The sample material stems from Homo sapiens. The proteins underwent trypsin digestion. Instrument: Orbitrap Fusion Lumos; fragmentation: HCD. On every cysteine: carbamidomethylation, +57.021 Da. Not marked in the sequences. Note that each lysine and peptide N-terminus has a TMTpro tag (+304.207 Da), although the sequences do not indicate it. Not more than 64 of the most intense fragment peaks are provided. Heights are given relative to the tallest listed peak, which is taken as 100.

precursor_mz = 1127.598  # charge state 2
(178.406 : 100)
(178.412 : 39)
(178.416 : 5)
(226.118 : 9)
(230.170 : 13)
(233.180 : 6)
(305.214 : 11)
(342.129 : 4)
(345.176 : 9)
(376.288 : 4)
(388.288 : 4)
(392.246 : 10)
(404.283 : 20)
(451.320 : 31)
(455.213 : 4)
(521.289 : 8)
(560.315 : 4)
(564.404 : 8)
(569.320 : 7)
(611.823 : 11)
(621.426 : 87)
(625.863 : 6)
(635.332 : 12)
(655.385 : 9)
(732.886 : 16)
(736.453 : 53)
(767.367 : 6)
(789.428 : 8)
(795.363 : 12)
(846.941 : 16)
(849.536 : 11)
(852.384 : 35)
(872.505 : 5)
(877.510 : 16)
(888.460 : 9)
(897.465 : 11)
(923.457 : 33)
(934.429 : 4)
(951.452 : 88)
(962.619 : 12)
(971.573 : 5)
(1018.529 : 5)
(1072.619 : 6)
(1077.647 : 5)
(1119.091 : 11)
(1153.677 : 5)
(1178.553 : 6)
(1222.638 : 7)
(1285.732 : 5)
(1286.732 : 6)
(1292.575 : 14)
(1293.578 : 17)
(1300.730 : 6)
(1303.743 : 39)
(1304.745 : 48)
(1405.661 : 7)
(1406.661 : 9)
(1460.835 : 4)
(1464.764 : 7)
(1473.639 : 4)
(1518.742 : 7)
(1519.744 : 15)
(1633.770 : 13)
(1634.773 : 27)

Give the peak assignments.
y1 = 451.320; y2 = 564.404; y3 = 621.426; y4 = 736.453; y5 = 849.536; y6 = 962.619; y7 = 1077.647; y9 = 1303.743; b1 = 392.246; b2 = 521.289; b3 = 635.332; b4 = 795.363; b5 = 852.384; b6 = 951.452; b9 = 1292.575; b10 = 1405.661; b11 = 1518.742; b12 = 1633.770; y9-H2O = 1285.732; y14-NH3++ = 923.457; b6-NH3 = 934.429; a4 = 767.367; precursor-NH3++ = 1119.091; PED internal = 342.129; PEDL internal = 455.213; whole tag = 305.214; y9-H2O M+1 = 1286.732; b9 M+1 = 1293.578; y9 M+1 = 1304.745; b10 M+1 = 1406.661

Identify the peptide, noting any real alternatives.
SENCGVPEDLLN[Deamidated]GLK
Probability: 0.99

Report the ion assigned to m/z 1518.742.
The m/z 1518.742 peak is b11, meaning the first 11 residues (SENCGVPEDLL), charge 1+.